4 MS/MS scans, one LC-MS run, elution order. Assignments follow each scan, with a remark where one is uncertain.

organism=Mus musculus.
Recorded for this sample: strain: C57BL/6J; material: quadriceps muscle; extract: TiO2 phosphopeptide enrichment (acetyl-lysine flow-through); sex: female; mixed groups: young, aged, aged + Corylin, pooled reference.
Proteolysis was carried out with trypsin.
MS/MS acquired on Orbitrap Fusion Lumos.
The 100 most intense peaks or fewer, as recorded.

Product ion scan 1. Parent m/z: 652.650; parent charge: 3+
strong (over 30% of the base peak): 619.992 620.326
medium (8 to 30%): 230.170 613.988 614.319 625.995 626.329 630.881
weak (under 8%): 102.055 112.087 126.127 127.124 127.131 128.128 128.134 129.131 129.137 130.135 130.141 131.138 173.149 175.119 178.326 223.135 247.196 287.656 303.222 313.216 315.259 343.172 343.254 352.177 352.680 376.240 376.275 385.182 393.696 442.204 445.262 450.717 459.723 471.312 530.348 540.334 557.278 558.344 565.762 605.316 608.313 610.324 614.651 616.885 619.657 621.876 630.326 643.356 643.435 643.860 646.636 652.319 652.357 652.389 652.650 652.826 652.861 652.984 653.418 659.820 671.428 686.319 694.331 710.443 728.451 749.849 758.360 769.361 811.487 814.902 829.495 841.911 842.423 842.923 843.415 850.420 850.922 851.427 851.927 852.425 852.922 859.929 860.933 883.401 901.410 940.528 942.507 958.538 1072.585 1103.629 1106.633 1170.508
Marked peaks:
619.992 prec-98^3
620.326 prec-98^3 isotope
230.170 tag ion
652.650 prec^3
130.135 reporter
130.141 reporter
131.138 reporter
129.131 reporter
128.128 reporter
128.134 reporter
127.124 reporter
175.119 y1
127.131 reporter
126.127 reporter
450.717 y7-98^2
558.344 b3
129.137 reporter
652.984 prec^3 isotope
287.656 y4^2
671.428 b4
223.135 y3^2
471.312 b2
343.254 b1
758.360 y13-98^2
540.334 b3-18
842.423 b13-98^2
393.696 y6-98^2
728.451 b5
958.538 b7
811.487 b6-18
352.177 y5^2
694.331 y12-98^2
842.923 b13-98^2 isotope
829.495 b6
102.055 imm E
112.087 imm R-17
315.259 a1
557.278 y4-17
686.319 y5-17
1072.585 b8
940.528 b7-18
352.680 y5^2 isotope
565.762 y9-98^2
643.435 a4
710.443 b5-18
530.348 a3
445.262 y3
343.172 y5-18^2
Likeliest peptide: [TMT6plex]-LQSIGTENT[Phospho]EENRR (99%)
Chemical formula: C73[13C]4H132N24[15N]O32P
Stretches of unproven order: N12-R13

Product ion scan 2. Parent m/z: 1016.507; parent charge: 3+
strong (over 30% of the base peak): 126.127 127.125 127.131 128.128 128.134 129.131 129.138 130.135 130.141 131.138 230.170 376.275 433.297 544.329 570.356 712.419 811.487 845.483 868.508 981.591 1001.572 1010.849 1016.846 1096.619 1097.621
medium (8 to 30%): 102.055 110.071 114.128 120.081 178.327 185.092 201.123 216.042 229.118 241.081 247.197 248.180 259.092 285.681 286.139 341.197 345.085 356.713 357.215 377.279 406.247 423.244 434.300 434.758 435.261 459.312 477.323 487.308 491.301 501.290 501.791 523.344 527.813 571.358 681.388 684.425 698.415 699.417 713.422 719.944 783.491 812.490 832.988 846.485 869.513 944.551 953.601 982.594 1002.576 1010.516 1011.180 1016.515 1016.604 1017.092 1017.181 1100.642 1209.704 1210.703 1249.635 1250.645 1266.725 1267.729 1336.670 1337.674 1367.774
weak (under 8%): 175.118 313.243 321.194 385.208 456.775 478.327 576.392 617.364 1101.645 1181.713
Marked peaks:
433.297 y2
230.170 tag ion
712.419 b5
570.356 y3
1096.619 b9
811.487 b6
130.141 reporter
868.508 b7
1016.846 prec^3 isotope
1001.572 y7
129.131 reporter
845.483 y5
127.131 reporter
130.135 reporter
128.128 reporter
131.138 reporter
376.275 y1
128.134 reporter
129.138 reporter
981.591 b8
126.127 reporter
127.125 reporter
1097.621 b9 isotope
544.329 b3
487.308 b2
1209.704 b10
812.490 b6 isotope
120.081 imm F
846.485 y5 isotope
1016.515 prec^3
698.415 y4
869.513 b7 isotope
285.681 y3^2
356.713 b5^2
1002.576 y7 isotope
783.491 a6
1266.725 b11
684.425 a5
982.594 b8 isotope
713.422 b5 isotope
406.247 b6^2
1336.670 y10
1267.729 b11 isotope
110.071 imm H
1017.181 prec^3 2nd isotope
434.300 y2 isotope
1210.703 b10 isotope
681.388 y4-17
953.601 a8
434.758 b7^2
1249.635 y9
459.312 a2
571.358 y3 isotope
1100.642 y8
501.791 y7^2 isotope
944.551 y6
229.118 int ID
286.139 int GID
341.197 y4-17^2
357.215 b5^2 isotope
423.244 y5^2
1337.674 y10 isotope
1367.774 b12
377.279 y1 isotope
491.301 b8^2
501.290 y7^2
699.417 y4 isotope
435.261 b7^2 isotope
1250.645 y9 isotope
201.123 int ID-28
102.055 a1
345.085 int T[Phospho]Y
1101.645 y8 isotope
385.208 int VGID
1181.713 a10
321.194 b4^2
Likeliest peptide: [Acetyl]-SK[TMT6plex]GPAVGIDLGTT[Phospho]YSC[Methylthio]VGVFQHGK[TMT6plex] (60%); [Acetyl]-SK[TMT6plex]GPAVGIDLGTTY[Phospho]SC[Methylthio]VGVFQHGK[TMT6plex] (30%)
Same sequence; the site is what is uncertain.
Protein match: Heat shock cognate 71 kDa protein (Hspa8, P63017)
Position in protein: 2-25
Organism: Mus musculus

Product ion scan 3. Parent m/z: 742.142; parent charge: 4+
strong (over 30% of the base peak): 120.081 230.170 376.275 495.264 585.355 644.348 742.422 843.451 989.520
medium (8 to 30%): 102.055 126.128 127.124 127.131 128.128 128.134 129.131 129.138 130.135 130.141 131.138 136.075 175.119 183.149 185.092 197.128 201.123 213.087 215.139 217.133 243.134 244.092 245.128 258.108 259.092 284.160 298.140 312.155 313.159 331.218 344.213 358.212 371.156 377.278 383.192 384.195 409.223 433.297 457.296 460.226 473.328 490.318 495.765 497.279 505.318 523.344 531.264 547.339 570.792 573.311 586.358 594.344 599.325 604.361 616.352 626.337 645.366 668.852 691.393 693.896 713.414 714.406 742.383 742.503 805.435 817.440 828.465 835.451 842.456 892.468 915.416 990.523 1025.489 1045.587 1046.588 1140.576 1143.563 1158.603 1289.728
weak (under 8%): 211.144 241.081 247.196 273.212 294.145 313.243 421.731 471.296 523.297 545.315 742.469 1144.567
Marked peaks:
230.170 tag ion
120.081 imm F
376.275 y1
989.520 y10
495.264 y10^2
915.416 b7-18
130.141 reporter
604.361 y5
128.128 reporter
130.135 reporter
136.075 imm Y
131.138 reporter
129.138 reporter
127.124 reporter
129.131 reporter
490.318 y3
126.128 reporter
128.134 reporter
594.344 b4-98
358.212 int LPF
433.297 y2
127.131 reporter
990.523 y10 isotope
547.339 y4
1045.587 b9-98
1143.563 b9
892.468 y9
835.451 b7-98
805.435 y8
331.218 b1
495.765 y10^2 isotope
691.393 y6
377.278 y1 isotope
1046.588 b9-98 isotope
1144.567 b9 isotope
471.296 int LPFL
Likeliest peptide: [TMT6plex]-TPPS[Phospho]PGSPLPFLLLSYPSGGSGGGGK[TMT6plex] (95%)
Chemical formula: C127[13C]8H212N29[15N]2O41P
Stretches of unproven order: P2-L9, P10-Y16

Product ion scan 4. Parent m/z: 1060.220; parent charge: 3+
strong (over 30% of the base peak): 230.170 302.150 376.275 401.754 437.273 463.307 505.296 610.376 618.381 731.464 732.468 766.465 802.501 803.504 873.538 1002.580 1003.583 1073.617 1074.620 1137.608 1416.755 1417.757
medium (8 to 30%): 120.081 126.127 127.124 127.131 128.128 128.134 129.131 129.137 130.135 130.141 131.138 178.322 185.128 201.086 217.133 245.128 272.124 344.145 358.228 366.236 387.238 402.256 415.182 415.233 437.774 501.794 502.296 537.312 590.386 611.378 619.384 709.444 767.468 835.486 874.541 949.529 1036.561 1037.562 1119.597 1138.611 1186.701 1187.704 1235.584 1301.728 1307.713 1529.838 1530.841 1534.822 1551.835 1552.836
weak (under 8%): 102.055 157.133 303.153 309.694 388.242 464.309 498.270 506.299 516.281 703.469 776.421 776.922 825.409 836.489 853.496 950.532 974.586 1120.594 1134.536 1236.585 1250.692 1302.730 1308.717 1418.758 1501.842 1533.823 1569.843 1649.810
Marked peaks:
731.464 b4
802.501 b5
610.376 y3
618.381 b3
1416.755 b11
1002.580 b7
873.538 b6
1073.617 b8
302.150 int PFG
1417.757 b11 isotope
463.307 y2
376.275 y1
1137.608 y9-98
230.170 tag ion
766.465 y5
1074.620 b8 isotope
1003.583 b7 isotope
505.296 b2
803.504 b5 isotope
732.468 b4 isotope
1036.561 y8-98
217.133 int PF-28
1551.835 y13-98
1552.836 y13-98 isotope
1138.611 y9-98 isotope
126.127 reporter
874.541 b6 isotope
358.228 b1
611.378 y3 isotope
245.128 int PF
835.486 y6-98
131.138 reporter
201.086 int AE
272.124 int AAE
129.137 reporter
949.529 y7-98
1186.701 b9
619.384 b3 isotope
130.141 reporter
127.131 reporter
128.128 reporter
129.131 reporter
1037.562 y8-98 isotope
128.134 reporter
415.233 int IPFG
344.145 int IDD
127.124 reporter
130.135 reporter
1529.838 b12
767.468 y5 isotope
1530.841 b12 isotope
1301.728 b10
1307.713 y11-98
590.386 a3
1235.584 y9
1187.704 b9 isotope
415.182 int AIDD
120.081 imm F
185.128 int LA
709.444 y4
1418.758 b11 2nd isotope
836.489 y6-98 isotope
1308.717 y11-98 isotope
157.133 int LA-28
974.586 a7
1302.730 b10 isotope
464.309 y2 isotope
950.532 y7-98 isotope
776.922 y13-98^2 isotope
303.153 int PFG isotope
102.055 imm E
776.421 y13-98^2
516.281 int PFGIT
825.409 y13^2
1250.692 y10-98
506.299 b2 isotope
1649.810 y13
703.469 a4
1134.536 y8
1236.585 y9 isotope
1501.842 a12
Likeliest peptide: [TMT6plex]-QFLLAAEAIDDIPFGITSNS[Phospho]GVFSK[TMT6plex] (90%); [TMT6plex]-QFLLAAEAIDDIPFGITS[Phospho]NSGVFSK[TMT6plex] (5%)
Same sequence; the site is what is uncertain.
Chemical formula: C137[13C]8H227N30[15N]2O45P
Protein match: Protein disulfide-isomerase (P4hb, P09103)
Position in protein: 173-197
Organism: Mus musculus
Stretches of unproven order: P13-I16, S18-S20